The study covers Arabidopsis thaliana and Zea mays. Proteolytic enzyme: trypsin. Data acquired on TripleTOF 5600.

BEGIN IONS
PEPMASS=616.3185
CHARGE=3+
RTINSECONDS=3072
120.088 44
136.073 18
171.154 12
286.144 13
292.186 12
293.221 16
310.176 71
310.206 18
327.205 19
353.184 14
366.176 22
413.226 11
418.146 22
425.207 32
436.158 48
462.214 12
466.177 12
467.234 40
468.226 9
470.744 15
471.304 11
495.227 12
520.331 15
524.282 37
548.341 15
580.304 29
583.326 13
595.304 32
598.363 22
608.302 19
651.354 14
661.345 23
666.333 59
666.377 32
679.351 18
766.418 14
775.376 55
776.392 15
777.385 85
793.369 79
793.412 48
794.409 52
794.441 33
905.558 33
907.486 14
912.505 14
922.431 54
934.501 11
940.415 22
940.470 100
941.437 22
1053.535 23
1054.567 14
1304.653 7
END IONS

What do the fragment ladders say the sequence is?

With m/z 616.3185 and charge 3+, the precursor has a neutral mass of 1845.934 Da.

y ladder (C-terminus first), start = water + proton (19.018):
y2 310.176: +291.158 = a gap (could be K + Y, in either order)
y3 425.207: +115.031 = D
y4 524.282: +99.075 = V
y5 595.304: +71.022 = A
y6 666.333: +71.029 = A
y7 794.409: +128.076 = Q
y8 907.486: +113.077 = L/I
y9 1054.567: +147.081 = F
Step from the last y ion to MH+: 792.37 = a gap that this step does not resolve

The b series is read from the N-terminus and starts from a proton (1.007):
b 495.227: +494.220 = a gap that this step does not resolve
b 608.302: +113.075 = L/I
b 679.351: +71.049 = A
b 940.470: +261.119 = a gap (could be F + N, in either order)
b 1053.535: +113.065 = L/I

Joining the ladders at b 679.351 and y 1054.567: 114.03 = N

Result: {494.220}LANFLQAAVD{291.158}, incomplete where a mass is shown. L stands for leucine or isoleucine, which have the same mass.

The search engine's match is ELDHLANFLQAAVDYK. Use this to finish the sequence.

ELDH weighs 494.213, for the gap of 494.220.
YK weighs 291.158, for the gap of 291.158.
Peptide mass: 1845.926 Da (calculated).

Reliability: firm, 99%
Assigned peaks: y2 (310.176), y3 (425.207), y4 (524.282), y5 (595.304), y6 (666.333), y7 (794.409), y8 (907.486), y9 (1054.567), b4 (495.227), b5 (608.302), b6 (679.351), b7 (793.369), b8 (940.470), b8(2+) (470.744), b9 (1053.535), y7-18 (776.392), y7-17 (777.385), b6-18 (661.345), b7-18 (775.376), b8-18 (922.431), b8-17(2+) (462.214), a4 (467.234), a5 (580.304), a6 (651.354), int(AVD) (286.144), int(LDH) (366.176), Imm-Y (136.073)